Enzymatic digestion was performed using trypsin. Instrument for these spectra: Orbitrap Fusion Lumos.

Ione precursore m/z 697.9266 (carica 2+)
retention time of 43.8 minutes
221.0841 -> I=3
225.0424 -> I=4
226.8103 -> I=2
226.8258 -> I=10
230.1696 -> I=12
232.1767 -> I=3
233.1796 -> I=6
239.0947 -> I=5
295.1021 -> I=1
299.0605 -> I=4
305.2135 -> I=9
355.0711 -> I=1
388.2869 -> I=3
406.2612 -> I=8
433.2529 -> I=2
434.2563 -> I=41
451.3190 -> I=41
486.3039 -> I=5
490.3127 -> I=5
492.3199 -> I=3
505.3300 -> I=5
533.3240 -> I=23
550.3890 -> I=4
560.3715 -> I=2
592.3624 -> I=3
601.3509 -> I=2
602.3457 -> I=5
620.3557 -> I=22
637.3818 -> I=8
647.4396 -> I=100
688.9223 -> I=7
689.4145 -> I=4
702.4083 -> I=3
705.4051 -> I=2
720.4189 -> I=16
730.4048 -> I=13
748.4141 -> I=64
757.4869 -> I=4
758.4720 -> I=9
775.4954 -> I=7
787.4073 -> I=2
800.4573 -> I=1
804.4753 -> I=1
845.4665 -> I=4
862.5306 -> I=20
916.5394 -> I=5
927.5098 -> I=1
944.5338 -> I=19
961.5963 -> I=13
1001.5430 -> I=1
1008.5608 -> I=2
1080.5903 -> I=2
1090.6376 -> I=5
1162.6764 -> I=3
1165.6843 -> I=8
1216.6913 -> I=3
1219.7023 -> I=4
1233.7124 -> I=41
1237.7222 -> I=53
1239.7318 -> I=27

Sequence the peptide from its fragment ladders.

Precursor (2+) at m/z 697.9266: neutral mass 1393.839 Da.

y series from the C-terminal end, starting value H2O + H+ (19.018):
y1 451.3190: +432.3012 = K(+304.21)
y2 550.3890: +99.0700 = V
y3 647.4396: +97.0506 = P
y4 775.4954: +128.0558 = Q
y5 862.5306: +87.0352 = S
y6 961.5963: +99.0657 = V
What is left from the last y ion to MH+: 433.25 = E with the terminal +304.21

Reading the b ions from the N-terminus, with a proton (1.007) as the start:
b1 434.2563: +433.2490 = E with the terminal +304.21
b2 533.3240: +99.0677 = V
b3 620.3557: +87.0317 = S
b4 748.4141: +128.0584 = Q
b5 845.4665: +97.0524 = P
b6 944.5338: +99.0673 = V
How far from the last b ion to MH+ minus water? 432.30 = K(+304.21)

With a calculated mass of 1393.843 Da, (+304.21)-EVSQPVK(+304.21) is the matched peptide.

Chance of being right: 0.99
Fragment annotation: tag ion at 305.2135, a1 at 406.2612, b1 at 434.2563, y1 at 451.3190, a2 at 505.3300, b2 at 533.3240, y2 at 550.3890, a3 at 592.3624, b3-H2O at 602.3457, b3 at 620.3557, y3 at 647.4396, p-H2O++ at 688.9223, p-NH3++ at 689.4145, a4 at 720.4189, b4-H2O at 730.4048, b4 at 748.4141, y4-H2O at 757.4869, y4-NH3 at 758.4720, y4 at 775.4954, b5 at 845.4665, y5 at 862.5306, a6 at 916.5394, b6-NH3 at 927.5098, b6 at 944.5338, y6 at 961.5963